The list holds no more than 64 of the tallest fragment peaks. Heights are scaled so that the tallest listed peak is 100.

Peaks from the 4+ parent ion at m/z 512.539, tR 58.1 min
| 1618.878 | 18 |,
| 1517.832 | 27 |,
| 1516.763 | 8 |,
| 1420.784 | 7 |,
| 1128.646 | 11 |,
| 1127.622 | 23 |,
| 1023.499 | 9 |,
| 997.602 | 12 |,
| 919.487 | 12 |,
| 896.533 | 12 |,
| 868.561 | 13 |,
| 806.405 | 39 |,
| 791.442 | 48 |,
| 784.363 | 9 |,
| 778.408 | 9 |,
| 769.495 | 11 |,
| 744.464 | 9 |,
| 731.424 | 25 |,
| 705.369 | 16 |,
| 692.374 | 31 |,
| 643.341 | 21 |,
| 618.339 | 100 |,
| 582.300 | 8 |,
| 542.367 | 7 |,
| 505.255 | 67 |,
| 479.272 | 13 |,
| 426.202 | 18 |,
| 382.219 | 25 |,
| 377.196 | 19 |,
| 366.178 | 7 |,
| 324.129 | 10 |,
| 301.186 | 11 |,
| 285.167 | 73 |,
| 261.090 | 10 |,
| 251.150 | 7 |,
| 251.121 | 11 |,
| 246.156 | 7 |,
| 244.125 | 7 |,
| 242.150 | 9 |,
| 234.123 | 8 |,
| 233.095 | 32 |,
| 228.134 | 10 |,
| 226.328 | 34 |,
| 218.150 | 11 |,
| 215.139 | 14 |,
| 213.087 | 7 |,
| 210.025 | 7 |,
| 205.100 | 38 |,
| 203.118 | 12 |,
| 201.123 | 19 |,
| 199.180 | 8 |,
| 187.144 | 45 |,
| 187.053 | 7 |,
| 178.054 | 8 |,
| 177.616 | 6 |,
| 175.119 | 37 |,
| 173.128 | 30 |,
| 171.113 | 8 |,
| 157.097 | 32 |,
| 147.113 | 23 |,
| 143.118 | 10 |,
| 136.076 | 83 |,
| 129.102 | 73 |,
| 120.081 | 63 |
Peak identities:
- y1 +K, 147.113
- y3 +GP, 301.186
- y5 +LK, 542.367
- y7 +NL, 769.495
- y8 +V, 868.561
- y9 +E, 997.602
- y10 +M, 1128.646
- b2 +RQ, 285.167
- b3 +P, 382.219
- b4 +P, 479.272
- b6 +PE, 705.369
- y1-H2O, 129.102
Ranked matches:
  RQPPPETIMEVNLLKGPK: very high
Modified residues: none
Molecular formula: C91H155N25O26S
Share of listed intensity explained: 20%
Backbone bonds with an ion: 11 of 17
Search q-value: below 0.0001
Protein: Disks large homolog 3 (Dlg3, Q62936)
Residues: 235-252
Observed mass: 2046.127 Da
Order not fixed by the main ion series: R1-Q2, P5-E6, T7-I8, N12-L13, L14-K15, G16-P17
Likely also present: TKAVENYLIQMAR (3+), giving y1 175.119, y2 246.156, y3 377.196, y4 505.255, y5 618.339, b6 643.341, y6 731.424, b7 806.405, b8 919.487

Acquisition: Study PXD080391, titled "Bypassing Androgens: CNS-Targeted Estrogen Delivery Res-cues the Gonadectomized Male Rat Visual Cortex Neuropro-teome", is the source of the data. Organism: Rattus norvegicus. Conditions of this sample: strain: Brown Norway; material: visual cortex. Peptides were generated by digestion with trypsin. Spectra were acquired on Orbitrap Exploris 480.